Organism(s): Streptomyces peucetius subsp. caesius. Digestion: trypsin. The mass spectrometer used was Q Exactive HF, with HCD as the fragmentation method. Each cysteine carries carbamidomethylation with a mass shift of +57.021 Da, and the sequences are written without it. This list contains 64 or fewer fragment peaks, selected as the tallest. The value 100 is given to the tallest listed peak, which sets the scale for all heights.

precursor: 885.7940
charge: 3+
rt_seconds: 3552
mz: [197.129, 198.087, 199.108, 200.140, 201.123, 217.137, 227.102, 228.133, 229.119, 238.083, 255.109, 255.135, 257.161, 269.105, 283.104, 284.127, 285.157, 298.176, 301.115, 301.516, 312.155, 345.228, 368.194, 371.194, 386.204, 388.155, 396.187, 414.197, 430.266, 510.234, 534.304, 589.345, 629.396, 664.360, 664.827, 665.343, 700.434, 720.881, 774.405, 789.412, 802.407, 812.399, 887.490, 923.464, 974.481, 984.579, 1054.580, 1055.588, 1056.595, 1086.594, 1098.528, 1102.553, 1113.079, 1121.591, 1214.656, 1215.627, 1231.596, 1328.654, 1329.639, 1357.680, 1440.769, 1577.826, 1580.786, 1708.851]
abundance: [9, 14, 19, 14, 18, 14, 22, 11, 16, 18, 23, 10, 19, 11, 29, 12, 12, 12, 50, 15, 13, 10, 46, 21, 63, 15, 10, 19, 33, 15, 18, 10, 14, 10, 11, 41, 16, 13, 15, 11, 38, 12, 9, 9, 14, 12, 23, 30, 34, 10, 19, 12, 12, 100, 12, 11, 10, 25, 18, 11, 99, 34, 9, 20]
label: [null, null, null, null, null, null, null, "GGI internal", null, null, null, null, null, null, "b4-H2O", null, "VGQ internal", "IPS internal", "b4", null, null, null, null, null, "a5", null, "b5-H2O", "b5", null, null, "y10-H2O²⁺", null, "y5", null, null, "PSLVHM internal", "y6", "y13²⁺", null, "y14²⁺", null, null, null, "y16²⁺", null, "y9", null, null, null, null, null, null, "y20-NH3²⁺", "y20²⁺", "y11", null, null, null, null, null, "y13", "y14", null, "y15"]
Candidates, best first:
  EGGGIPSLVHMHPEETVGQAIEVLR (90%)
Mods: none | Molecular formula: C115H187N33O37S | Mass error: +4.3 ppm | Share of listed intensity explained: 46% | Stretches of unproven order: E1-G4, P6-V9, P13-E14, E15-T16, V17-Q19, I21-R25